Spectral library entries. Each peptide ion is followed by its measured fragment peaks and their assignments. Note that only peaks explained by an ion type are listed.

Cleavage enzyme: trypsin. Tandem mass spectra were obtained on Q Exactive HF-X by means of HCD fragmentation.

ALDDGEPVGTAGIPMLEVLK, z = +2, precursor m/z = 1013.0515
129.104:15% <y1-H2O>
147.115:19% <y1>
185.131:13% <b2>
258.148:13% <int(VGT)>
300.160:13% <b3>
415.189:13% <b4>
417.128:13% <int(DDGE)>
573.256:14% <a6>
601.252:31% <b6>
712.923:46% <y14^2>
797.378:14% <b8>
829.496:100% <y7>
1070.642:23% <y10>
1228.715:66% <y12>
1424.836:97% <y14>
1765.906:26% <b18>
Chance of being right: 99%